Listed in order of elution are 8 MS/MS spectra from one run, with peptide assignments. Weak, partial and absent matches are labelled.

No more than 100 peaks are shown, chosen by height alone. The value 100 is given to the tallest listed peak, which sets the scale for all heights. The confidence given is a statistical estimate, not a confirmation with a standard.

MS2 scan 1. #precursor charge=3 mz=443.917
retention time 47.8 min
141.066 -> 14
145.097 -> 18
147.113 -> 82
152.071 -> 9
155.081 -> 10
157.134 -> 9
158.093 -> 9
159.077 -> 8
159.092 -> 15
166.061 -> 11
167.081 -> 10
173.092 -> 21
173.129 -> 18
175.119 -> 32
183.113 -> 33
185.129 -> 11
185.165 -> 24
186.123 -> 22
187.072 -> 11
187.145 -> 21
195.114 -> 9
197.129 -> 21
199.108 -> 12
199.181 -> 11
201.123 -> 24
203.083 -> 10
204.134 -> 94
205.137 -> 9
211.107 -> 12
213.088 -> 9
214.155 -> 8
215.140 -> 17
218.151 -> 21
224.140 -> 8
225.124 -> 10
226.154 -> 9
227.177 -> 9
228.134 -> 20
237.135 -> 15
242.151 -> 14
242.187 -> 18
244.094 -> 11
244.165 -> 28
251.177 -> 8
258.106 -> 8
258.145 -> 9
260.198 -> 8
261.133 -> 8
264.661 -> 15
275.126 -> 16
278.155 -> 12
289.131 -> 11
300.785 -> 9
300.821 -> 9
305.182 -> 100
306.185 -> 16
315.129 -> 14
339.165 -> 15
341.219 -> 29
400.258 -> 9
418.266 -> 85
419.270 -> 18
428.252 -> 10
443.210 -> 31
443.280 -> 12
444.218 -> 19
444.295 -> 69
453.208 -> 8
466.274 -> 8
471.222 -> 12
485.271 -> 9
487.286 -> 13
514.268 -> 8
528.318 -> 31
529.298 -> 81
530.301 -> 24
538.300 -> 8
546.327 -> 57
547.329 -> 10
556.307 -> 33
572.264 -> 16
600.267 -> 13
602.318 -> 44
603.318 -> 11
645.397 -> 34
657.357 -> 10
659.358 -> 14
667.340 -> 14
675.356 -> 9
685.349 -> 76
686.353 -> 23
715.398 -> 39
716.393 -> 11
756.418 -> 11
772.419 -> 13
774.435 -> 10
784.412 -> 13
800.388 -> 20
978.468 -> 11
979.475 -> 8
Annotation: 147.11 is y1 +K, 204.13 is y2 +G, 305.18 is y3 +T, 418.27 is y4 +L, 546.33 is y5 +Q, 774.44 is y7 +VE, 487.29 is y9++ +AK, 258.11 is b2 +QE, 556.31 is b5 +VAK, 784.41 is b7 +VE, 186.12 is y2-H2O, 400.26 is y4-H2O, 201.12 is y4-NH3++, 528.32 is y5-H2O, 529.30 is y5-NH3, 264.66 is y5-H2O++, 657.36 is y6-H2O, 756.42 is y7-H2O, 339.17 is b3-H2O, 538.30 is b5-H2O, 428.25 is int EVAK, 485.27 is int KVEQ, 205.14 is y2 M+1, 306.19 is y3 M+1, 419.27 is y4 M+1, 530.30 is y5-NH3 M+1, 547.33 is y5 M+1
Best hit: QEVAKVEQLTGK
Probability: 40%
Alternative assignments: QEVAVKEQLTGK (prob. 35%)

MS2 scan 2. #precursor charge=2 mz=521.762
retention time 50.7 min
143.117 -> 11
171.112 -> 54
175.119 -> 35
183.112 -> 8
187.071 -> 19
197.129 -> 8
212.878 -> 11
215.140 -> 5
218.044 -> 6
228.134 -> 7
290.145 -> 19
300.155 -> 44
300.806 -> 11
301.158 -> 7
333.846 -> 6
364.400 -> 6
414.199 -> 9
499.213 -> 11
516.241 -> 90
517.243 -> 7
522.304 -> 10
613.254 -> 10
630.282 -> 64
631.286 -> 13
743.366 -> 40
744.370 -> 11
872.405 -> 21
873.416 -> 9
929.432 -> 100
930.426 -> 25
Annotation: 175.12 is y1 +R, 290.15 is y2 +D, 516.24 is y4 +PE, 630.28 is y5 +N, 743.37 is y6 +L, 872.41 is y7 +E, 929.43 is y8 +G, 171.11 is b2 +IG, 300.16 is b3 +E, 499.21 is y4-NH3, 613.25 is y5-NH3, 143.12 is a2, 187.07 is int GE, 228.13 is int LN, 414.20 is int GELN, 301.16 is b3 M+1, 517.24 is y4 M+1, 631.29 is y5 M+1, 744.37 is y6 M+1, 873.42 is y7 M+1
Best hit: IGELNPEDR
Probability: 99%
Alternative assignments: none in contention
Theoretical neutral mass: 1041.5091 Da
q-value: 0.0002
Protein match: Sulfite oxidase, mitochondrial (Suox, Q07116)

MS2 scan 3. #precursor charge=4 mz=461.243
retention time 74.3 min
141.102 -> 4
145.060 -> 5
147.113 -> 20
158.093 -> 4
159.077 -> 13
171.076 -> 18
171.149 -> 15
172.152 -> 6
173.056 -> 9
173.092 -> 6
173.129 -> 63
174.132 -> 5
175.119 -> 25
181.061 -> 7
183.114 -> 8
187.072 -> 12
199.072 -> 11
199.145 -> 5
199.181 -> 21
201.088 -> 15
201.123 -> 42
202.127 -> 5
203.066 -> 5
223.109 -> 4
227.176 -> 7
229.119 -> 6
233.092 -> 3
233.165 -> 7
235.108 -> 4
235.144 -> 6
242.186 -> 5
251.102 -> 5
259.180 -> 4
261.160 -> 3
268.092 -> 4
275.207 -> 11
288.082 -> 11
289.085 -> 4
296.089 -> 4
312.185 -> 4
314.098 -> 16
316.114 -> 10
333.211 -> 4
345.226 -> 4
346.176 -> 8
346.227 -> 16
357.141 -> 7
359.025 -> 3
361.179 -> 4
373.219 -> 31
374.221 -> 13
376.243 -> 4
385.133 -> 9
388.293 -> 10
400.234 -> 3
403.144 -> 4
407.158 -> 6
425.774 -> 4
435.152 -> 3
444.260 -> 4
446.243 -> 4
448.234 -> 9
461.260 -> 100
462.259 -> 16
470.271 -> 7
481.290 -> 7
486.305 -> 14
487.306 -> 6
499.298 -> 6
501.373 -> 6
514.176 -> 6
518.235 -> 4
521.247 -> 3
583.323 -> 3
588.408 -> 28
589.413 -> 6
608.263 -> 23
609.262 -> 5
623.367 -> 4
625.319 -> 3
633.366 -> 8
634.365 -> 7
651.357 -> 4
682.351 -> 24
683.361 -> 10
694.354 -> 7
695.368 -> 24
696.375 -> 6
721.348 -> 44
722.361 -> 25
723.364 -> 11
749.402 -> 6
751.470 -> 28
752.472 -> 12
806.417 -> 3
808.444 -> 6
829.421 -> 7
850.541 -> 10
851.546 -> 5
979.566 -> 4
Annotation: 147.11 is y1 +K, 583.32 is y5, 721.35 is y12++, 201.12 is b2 +TV, 694.35 is b12++, 183.11 is b2-H2O, 173.13 is a2, 174.13 is a2 M+1, 202.13 is b2 M+1
Best hit: TVTVKEDQVMQQNPPK
Probability: 40%
Alternative assignments: none in contention

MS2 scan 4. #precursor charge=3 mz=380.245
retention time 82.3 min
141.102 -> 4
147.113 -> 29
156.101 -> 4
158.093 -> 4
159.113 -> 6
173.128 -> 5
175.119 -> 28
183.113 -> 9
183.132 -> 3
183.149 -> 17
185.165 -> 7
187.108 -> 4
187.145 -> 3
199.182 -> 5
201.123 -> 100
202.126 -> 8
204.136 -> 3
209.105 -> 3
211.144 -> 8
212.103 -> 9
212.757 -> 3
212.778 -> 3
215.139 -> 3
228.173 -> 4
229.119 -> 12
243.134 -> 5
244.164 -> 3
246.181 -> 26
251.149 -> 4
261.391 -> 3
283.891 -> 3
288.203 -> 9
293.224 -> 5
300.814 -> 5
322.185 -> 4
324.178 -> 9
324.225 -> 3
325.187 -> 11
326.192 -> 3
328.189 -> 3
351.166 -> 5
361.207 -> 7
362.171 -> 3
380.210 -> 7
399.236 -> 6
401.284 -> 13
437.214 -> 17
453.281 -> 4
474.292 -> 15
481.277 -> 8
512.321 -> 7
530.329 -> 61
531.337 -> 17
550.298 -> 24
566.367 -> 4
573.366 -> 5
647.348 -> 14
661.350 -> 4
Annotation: 147.11 is y1 +K, 246.18 is y2 +V, 361.21 is y3 +D, 474.29 is y4 +L, 573.37 is y5 +V, 453.28 is b4, 566.37 is b5 +L, 228.17 is y2-H2O
Best hit: LKPNLVLDVK
Probability: 99%
Alternative assignments: none in contention
Theoretical neutral mass: 1137.7121 Da
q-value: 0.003
Protein match: Crystallin beta-gamma domain containing 1 (Crybg1, D3ZD79)

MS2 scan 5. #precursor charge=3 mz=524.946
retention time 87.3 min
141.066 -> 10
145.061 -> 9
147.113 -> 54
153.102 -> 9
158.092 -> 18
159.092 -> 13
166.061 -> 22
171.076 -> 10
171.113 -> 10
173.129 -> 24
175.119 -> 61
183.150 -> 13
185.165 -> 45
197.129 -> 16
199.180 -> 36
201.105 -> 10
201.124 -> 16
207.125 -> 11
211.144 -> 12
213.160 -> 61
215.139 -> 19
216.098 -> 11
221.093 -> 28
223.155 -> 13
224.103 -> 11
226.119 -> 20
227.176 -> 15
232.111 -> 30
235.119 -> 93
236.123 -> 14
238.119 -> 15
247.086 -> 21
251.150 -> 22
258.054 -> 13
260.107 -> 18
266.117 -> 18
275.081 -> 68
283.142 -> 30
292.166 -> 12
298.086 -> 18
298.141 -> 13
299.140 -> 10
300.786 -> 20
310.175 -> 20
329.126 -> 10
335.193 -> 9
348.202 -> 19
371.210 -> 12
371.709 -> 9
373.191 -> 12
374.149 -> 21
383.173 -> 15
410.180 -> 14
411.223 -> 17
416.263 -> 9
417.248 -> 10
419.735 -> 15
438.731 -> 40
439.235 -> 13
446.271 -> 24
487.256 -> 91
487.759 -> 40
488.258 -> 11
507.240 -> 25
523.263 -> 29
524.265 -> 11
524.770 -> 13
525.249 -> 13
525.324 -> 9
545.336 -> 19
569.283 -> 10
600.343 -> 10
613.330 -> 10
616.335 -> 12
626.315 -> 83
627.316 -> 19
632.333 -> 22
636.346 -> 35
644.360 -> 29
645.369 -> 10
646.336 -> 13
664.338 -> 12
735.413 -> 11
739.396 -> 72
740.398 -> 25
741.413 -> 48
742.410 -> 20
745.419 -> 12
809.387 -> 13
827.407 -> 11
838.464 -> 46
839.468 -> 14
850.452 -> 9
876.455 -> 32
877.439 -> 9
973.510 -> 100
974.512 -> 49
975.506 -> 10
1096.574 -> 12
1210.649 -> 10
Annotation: 147.11 is y1 +K, 310.18 is y2 +Y, 411.22 is y3 +T, 569.28 is y5 +SA, 626.32 is y6 +G, 739.40 is y7 +I, 876.46 is y8 +H, 438.73 is y8++, 973.51 is y9 +P, 487.26 is y9++, 600.34 is y11++ +IL, 275.08 is b2 +NC[+57.0215], 374.15 is b3 +V, 632.33 is b12++, 292.17 is y2-H2O, 258.05 is b2-NH3, 247.09 is a2, 216.10 is int GSA, 348.20 is int LPH, 373.19 is int C[+57.0215]VI, 439.24 is y8++ M+1, 487.76 is y9++ M+1, 488.26 is y9++ M+2, 627.32 is y6 M+1, 740.40 is y7 M+1, 974.51 is y9 M+1
Best hit: NC[+57.0215]VILPHIGSATYK
Probability: 99%
Alternative assignments: none in contention
Theoretical neutral mass: 1571.8130 Da
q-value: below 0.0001
Protein match: Glyoxylate reductase/hydroxypyruvate reductase (Grhpr, A0A8J8XIM5)

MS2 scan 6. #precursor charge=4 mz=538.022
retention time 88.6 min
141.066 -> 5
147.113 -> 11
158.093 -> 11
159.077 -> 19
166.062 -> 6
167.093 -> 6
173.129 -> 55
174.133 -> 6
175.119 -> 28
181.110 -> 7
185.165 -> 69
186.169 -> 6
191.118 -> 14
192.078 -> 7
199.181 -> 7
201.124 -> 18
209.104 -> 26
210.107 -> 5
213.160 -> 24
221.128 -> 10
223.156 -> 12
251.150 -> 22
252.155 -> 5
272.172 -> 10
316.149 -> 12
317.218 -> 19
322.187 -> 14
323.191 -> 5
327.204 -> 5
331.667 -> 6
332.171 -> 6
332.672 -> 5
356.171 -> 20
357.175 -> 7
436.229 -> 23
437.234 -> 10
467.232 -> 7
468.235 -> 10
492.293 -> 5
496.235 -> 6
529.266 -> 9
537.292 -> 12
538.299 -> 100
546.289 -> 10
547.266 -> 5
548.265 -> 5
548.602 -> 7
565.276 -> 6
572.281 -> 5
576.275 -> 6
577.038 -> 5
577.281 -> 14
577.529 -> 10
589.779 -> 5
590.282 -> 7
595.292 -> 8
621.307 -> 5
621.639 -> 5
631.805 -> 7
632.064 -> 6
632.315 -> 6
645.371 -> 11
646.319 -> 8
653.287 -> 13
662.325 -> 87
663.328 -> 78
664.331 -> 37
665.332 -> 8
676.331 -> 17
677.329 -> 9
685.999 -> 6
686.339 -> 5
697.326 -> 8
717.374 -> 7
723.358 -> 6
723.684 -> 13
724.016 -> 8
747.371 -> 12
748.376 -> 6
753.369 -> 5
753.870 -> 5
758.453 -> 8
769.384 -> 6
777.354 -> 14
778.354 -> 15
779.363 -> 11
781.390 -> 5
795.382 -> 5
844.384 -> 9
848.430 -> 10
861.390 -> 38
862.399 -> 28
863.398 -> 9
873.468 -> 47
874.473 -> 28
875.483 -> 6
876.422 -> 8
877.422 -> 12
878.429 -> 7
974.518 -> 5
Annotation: 175.12 is y1 +R, 467.23 is y3 +YE, 653.29 is y5 +DA, 781.39 is y6 +K, 723.36 is b6, 158.09 is y1-NH3, 676.33 is b12-NH3++
Best hit: TNEQIHQLVAAYKDAYER
Probability: 90%
Alternative assignments: none in contention
Theoretical neutral mass: 2148.0600 Da
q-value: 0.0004

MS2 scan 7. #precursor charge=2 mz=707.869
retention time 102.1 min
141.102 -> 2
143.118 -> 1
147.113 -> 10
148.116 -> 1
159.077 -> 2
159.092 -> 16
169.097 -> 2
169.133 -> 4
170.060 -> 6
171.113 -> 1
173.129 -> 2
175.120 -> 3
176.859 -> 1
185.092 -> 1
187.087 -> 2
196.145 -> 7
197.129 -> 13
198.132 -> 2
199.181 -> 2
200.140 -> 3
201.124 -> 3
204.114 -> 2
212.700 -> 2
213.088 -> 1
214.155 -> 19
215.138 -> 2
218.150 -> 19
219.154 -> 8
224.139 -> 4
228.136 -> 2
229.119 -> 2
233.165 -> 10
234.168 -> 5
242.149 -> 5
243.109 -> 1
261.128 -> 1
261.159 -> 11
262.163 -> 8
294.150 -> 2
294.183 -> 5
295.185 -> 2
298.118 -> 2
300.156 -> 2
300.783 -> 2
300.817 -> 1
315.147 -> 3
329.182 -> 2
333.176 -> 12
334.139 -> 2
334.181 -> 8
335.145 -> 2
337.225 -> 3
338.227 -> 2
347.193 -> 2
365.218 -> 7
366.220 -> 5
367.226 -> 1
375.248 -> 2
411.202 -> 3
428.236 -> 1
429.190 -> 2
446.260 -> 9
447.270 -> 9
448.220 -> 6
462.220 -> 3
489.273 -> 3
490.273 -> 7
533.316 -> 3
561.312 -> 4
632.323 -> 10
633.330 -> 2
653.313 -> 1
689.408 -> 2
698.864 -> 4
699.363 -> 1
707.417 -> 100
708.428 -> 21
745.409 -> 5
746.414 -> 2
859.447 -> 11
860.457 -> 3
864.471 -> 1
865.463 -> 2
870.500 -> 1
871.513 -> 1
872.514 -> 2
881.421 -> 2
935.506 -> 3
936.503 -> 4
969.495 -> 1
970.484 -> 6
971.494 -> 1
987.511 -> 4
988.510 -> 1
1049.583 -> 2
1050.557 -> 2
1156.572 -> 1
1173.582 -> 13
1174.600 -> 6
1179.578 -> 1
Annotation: 147.11 is y1 +K, 218.15 is y2 +A, 347.19 is y3 +E, 462.22 is y4 +D, 632.32 is y6 +GL, 745.41 is y7 +L, 859.45 is y8 +N, 987.51 is y9 +Q, 1173.58 is y10 +W, 242.15 is b2 +QI, 428.24 is b3 +W, 200.14 is y2-H2O, 201.12 is y2-NH3, 329.18 is y3-H2O, 969.50 is y9-H2O, 970.48 is y9-NH3, 1156.57 is y10-NH3, 224.14 is b2-H2O, 411.20 is b3-NH3, 653.31 is b5-NH3, 935.51 is b8-H2O, 936.50 is b8-NH3, 1179.58 is b10-H2O, 214.16 is a2, 698.86 is parent-H2O++, 143.12 is int LG-CO, 171.11 is int LG, 228.14 is int NL, 229.12 is int LD, 243.11 is int QN, 315.15 is int WQ, 429.19 is int WQN, 159.09 is Imm-W, 148.12 is y1 M+1, 633.33 is y6 M+1, 699.36 is parent-H2O++ M+1, 746.41 is y7 M+1, 860.46 is y8 M+1, 971.49 is y9-NH3 M+1, 988.51 is y9 M+1
Best hit: QIWQNLGLDEAK
Probability: 99%
Alternative assignments: none in contention
Theoretical neutral mass: 1413.7252 Da
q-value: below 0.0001
Protein match: Alanine--tRNA ligase, cytoplasmic (Aars1, P50475)

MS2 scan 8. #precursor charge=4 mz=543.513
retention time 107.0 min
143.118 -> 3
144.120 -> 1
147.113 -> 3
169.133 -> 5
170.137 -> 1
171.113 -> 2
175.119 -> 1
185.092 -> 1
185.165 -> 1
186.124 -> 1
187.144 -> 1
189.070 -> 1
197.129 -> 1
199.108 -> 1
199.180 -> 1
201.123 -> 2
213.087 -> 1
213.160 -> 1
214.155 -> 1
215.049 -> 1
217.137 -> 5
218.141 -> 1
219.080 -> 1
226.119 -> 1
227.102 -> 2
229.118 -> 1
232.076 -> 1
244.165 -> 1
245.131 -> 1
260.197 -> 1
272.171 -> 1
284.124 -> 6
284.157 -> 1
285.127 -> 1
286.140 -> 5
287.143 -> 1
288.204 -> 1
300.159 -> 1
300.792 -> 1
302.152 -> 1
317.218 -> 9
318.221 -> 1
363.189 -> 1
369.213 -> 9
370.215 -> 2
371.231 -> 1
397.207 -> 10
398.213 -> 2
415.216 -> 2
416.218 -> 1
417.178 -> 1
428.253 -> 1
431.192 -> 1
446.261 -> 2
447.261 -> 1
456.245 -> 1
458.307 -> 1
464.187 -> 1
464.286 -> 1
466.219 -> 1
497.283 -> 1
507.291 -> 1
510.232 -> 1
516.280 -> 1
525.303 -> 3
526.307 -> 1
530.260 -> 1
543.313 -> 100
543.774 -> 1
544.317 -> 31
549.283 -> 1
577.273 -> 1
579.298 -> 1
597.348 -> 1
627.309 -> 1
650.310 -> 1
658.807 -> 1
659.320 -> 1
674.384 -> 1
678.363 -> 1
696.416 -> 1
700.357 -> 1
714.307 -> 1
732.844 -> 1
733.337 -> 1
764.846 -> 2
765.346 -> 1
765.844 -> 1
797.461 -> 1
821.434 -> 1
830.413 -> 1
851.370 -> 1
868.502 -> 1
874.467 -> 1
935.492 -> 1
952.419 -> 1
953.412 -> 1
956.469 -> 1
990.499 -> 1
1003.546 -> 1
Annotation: 147.11 is y1 +K, 363.19 is y3 +TD, 714.31 is y6 +GFM[+15.9949], 851.37 is y7 +H, 952.42 is y8 +T, 658.81 is y12++, 764.85 is y14++ +PD, 245.13 is b2 +IM, 302.15 is b3 +G, 530.26 is b5 +LD, 650.31 is y6-CH4SO, 417.18 is y7-H2O++, 732.84 is y14-CH4SO++, 217.14 is a2, 218.14 is a2 M+1, 765.35 is y14++ M+1, 765.84 is y14++ M+2
Best hit: IMGLDLPDGGHLTHGFM[+15.9949]TDK
Probability: 90%
Alternative assignments: none in contention
Theoretical neutral mass: 2170.0187 Da
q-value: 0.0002
Protein match: Serine hydroxymethyltransferase (Shmt1, Q6TXG7)

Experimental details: Sample organism: Rattus norvegicus. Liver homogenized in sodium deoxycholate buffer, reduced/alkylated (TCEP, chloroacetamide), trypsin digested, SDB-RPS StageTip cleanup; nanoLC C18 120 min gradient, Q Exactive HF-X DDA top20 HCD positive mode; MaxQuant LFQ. Sample details: strain: Sprague-Dawley; material: liver; treatment: disulfiram; dose: 100 mg/kg body weight; medium: standard diet; time: 12 weeks. The proteins had been digested by trypsin. Note that fragmentation was by HCD.